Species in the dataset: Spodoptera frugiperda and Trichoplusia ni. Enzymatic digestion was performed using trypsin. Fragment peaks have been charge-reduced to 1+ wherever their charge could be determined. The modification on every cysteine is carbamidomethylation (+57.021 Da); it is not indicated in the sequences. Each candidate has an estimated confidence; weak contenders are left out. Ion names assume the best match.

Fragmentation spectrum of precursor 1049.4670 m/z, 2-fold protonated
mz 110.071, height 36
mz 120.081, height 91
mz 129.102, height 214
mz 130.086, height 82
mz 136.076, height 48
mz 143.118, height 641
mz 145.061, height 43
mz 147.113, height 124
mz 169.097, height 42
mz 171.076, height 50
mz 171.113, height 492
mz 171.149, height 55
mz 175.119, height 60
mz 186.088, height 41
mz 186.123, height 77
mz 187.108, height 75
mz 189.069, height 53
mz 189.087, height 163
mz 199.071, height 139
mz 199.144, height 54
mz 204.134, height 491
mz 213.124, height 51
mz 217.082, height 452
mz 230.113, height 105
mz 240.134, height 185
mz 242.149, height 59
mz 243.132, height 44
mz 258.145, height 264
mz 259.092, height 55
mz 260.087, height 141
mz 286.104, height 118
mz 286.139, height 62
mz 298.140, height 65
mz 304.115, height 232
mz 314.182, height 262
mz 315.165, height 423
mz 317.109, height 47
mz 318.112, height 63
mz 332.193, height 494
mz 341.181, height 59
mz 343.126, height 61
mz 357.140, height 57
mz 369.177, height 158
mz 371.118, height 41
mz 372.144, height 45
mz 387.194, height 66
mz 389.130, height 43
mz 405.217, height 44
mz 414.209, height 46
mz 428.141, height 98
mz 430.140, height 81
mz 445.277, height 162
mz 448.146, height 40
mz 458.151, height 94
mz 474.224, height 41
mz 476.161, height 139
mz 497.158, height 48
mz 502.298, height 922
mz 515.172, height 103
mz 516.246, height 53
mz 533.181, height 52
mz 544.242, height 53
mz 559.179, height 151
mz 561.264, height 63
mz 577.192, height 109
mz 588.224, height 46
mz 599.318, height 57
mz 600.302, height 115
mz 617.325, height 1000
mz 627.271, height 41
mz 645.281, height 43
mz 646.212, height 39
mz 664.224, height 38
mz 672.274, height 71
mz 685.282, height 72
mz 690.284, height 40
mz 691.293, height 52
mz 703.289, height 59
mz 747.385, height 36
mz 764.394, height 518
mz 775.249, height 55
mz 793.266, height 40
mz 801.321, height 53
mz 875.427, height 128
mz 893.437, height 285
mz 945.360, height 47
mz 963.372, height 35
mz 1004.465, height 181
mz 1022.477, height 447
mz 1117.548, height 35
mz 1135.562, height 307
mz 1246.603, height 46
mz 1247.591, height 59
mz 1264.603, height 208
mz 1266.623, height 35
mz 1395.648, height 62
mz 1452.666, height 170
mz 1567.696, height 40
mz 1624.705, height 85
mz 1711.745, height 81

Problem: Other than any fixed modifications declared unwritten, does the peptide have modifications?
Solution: Yes. Modification list: deamidation on N15.

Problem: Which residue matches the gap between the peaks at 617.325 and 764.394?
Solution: The difference is 147.069, which corresponds to phenylalanine (F), residue mass 147.068.

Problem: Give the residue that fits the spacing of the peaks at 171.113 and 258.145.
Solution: Observed difference: 87.032. Matching residue: serine (S). Residue mass: 87.032.

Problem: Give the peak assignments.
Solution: 120.081 (immonium F); 129.102 (y(1)-H2O); 130.086 (y(1)-NH3); 143.118 (a(2)); 145.061 (int(SG)); 147.113 (y(1)); 171.113 (b(2)); 186.088 (int(QG)); 186.123 (y(2)-H2O); 187.108 (y(2)-NH3); 189.069 (int(GM)); 189.087 (int(SE-CO)); 199.071 (int(SE-H2O)); 204.134 (y(2)); 217.082 (int(SE)); 240.134 (b(3)-H2O); 242.149 (int(IQ)); 243.132 (int(EI)); 258.145 (b(3)); 259.092 (int(EE)); 260.087 (int(SGD)); 286.104 (int(SES-H2O)); 286.139 (int(N(+0.98)GI)); 304.115 (int(SES)); 314.182 (y(3)-H2O); 315.165 (y(3)-NH3); 317.109 (int(SGDG)); 318.112 (int(GME)); 332.193 (y(3)); 369.177 (b(4)-H2O); 389.130 (int(ESGD)); 445.277 (y(4)); 474.224 (b(5)); 502.298 (y(5)); 600.302 (y(6)-NH3); 617.325 (y(6)); 685.282 (b(8)-H2O); 703.289 (b(8)); 764.394 (y(7)); 875.427 (y(8)-H2O); 893.437 (y(8)); 945.360 (b(10)-H2O); 963.372 (b(10)); 1004.465 (y(9)-H2O); 1022.477 (y(9)); 1117.548 (y(10)-H2O); 1135.562 (y(10)); 1246.603 (y(11)-H2O); 1247.591 (y(11)-H2O isotope); 1264.603 (y(11)); 1395.648 (y(12)); 1452.666 (y(13)); 1567.696 (y(14)); 1624.705 (y(15)); 1711.745 (y(16))

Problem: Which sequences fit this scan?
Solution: AVSESGDGMEIEEFN(+0.98)GIQGK [99%]

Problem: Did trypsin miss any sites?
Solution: Count: 0.

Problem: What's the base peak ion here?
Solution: m/z 617.325 is assigned as y(6), that is, the last 6 residues (NGIQGK), charge 1+.

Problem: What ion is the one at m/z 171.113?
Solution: m/z 171.113 corresponds to b(2), i.e. the first 2 residues (AV), charge 1+.

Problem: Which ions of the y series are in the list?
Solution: y1, y2, y3, y4, y5, y6, y7, y8, y9, y10, y11, y12, y13, y14, y15 and y16.